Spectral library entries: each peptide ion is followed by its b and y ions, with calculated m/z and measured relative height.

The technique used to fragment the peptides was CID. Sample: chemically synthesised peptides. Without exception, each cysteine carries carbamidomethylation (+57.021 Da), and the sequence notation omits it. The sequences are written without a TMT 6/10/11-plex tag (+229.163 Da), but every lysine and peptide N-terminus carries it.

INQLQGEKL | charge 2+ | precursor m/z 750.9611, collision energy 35
343.254 : 34 b1
457.297 : 25 b2
458.787 : 6 y6^2+
489.360 : 65 y2
585.356 : 54 b3
618.402 : 12 y3
675.424 : 74 y4
685.414 : 88 b8^2+
698.440 : 49 b4
803.482 : 51 y5
826.498 : 56 b5
883.520 : 13 b6
916.567 : 49 y6
1012.562 : 64 b7
1044.625 : 22 y7
1158.668 : 100 y8

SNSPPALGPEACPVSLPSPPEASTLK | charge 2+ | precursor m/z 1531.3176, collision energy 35
489.360 : 1 y2
518.277 : 5 b3
590.407 : 3 y3
677.440 : 7 y4
712.383 : 3 b5
748.477 : 7 y5
783.420 : 11 b6
877.519 : 1 y6
896.504 : 25 b7
953.525 : 11 b8
974.572 : 4 y7
1071.625 : 58 y8
1158.657 : 8 y9
1179.621 : 11 b10
1250.658 : 9 b11
1255.710 : 100 y10
1272.683 : 14 y23^2+
1368.794 : 12 y11
1410.688 : 24 b12
1455.826 : 22 y12
1606.810 : 12 b14
1651.947 : 25 y14
1693.842 : 11 b15
1806.926 : 28 b16
1811.977 : 8 y15
1883.015 : 5 y16
1991.010 : 11 b18

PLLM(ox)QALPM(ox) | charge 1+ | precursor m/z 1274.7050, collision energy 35
440.307 : 1 b2
553.391 : 3 b3
700.427 : 2 b4
828.485 : 5 b5
835.405 : 10 y7
899.522 : 21 b6
948.489 : 37 y8
1012.606 : 100 b7
1109.659 : 3 b8

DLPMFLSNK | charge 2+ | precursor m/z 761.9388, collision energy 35
345.197 : 66 b1
345.721 : 7 y4^2+
376.276 : 11 y1
458.281 : 43 b2
490.319 : 9 y2
533.302 : 2 y7^2+
555.334 : 4 b3
577.351 : 26 y3
589.844 : 3 y8^2+
686.374 : 12 b4
690.435 : 20 y4
833.443 : 19 b5
837.503 : 15 y5
946.527 : 16 b6
968.544 : 8 y6
1033.559 : 4 b7
1065.596 : 100 y7
1147.602 : 4 b8
1178.681 : 18 y8